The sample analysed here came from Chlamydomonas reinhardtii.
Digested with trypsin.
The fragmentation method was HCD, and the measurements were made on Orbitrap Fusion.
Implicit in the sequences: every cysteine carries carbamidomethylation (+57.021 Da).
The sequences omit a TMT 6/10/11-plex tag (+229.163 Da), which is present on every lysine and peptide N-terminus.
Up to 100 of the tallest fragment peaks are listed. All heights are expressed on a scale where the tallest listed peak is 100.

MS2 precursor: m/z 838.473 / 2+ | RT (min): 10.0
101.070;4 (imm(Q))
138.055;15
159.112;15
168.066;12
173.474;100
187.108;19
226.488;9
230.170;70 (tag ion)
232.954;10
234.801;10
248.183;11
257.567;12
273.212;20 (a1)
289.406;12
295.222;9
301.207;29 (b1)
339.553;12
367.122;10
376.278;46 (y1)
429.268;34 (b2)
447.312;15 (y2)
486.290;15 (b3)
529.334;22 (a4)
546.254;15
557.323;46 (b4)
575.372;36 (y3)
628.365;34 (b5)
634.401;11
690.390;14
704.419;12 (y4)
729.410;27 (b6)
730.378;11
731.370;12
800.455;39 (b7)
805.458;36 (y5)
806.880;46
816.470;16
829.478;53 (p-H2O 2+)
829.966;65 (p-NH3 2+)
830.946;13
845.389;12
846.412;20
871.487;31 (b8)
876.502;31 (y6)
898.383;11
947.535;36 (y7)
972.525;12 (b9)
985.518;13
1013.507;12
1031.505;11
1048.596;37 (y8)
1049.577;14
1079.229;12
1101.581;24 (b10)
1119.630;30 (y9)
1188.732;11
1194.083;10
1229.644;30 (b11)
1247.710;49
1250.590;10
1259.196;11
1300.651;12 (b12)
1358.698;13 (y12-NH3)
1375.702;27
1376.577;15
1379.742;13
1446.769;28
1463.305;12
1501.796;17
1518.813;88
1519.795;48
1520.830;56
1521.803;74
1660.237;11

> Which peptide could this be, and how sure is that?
{"AQGAATAATEQAK": "99%"}

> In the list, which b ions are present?
b1, b2, b3, b4, b5, b6, b7, b8, b9, b10, b11 and b12.

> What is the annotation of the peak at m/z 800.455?
That's b7 at m/z 800.455, in other words the first 7 residues (AQGAATA), charge 1+.